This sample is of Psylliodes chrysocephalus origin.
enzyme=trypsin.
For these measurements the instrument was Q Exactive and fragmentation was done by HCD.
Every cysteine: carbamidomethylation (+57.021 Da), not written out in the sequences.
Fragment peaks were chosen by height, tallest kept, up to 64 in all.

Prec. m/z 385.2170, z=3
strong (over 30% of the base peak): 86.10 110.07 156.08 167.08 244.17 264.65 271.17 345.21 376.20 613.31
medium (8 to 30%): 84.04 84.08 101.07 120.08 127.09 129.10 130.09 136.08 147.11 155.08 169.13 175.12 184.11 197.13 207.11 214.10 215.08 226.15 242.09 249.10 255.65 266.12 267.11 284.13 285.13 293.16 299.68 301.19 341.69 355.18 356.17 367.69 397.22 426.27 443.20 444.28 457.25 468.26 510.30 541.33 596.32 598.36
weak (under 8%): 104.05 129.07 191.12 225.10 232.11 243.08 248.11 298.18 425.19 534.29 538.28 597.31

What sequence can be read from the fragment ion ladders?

Charge 3+ and m/z 385.2170 put the neutral mass of the precursor at 1152.629 Da.

The y ladder begins at 19.018 (water plus a proton) and is read from the C-terminus:
y1 147.11: +128.09 = K
y2 244.17: +97.06 = P
y3 345.21: +101.04 = T
y4 444.28: +99.07 = V
y5 541.33: +97.05 = P
y6 598.36: +57.03 = G
Intact peptide (MH+) less the final y ion: 555.28 = a gap of unknown composition

From the N-terminus, the b series, with one proton (1.007) as its origin:
b ion 356.17: +355.16 = a gap of unknown composition
b ion 443.20: +87.03 = S
b ion 613.31: +170.11 = a gap, perhaps A + V, or G + L/I

Across the two ladders, b 443.20 to the complement of y 598.36: 113.08 = L/I

That gives (355.16 Da)SLGPVTPK; these steps do not settle the rest. Each L may be isoleucine.

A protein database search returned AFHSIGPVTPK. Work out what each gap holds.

355.16 Da is AFH, whose residues add up to 355.164.
Total: 1152.629 Da calculated, 1152.629 Da from the precursor.

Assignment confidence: 99%
Identified fragments: {"K-NH3 immonium": 84.08, "L/I immonium": 86.10, "H immonium": 110.07, "F immonium": 120.08, "int GP-CO": 127.09, "y1-H2O": 129.10, "y1-NH3": 130.09, "y1": 147.11, "int GP": 155.08, "int PV-CO": 169.13, "a2": 191.12, "int PV": 197.13, "int HS": 225.10, "y2-H2O": 226.15, "y2": 244.17, "y5++": 271.17, "int FH": 285.13, "int PVT": 298.18, "y6++": 299.68, "y3": 345.21, "b3": 356.17, "b4-H2O": 425.19, "y4-H2O": 426.27, "b4": 443.20, "y4": 444.28, "y9++": 468.26, "b5-H2O": 538.28, "y5": 541.33, "y6": 598.36, "b6": 613.31}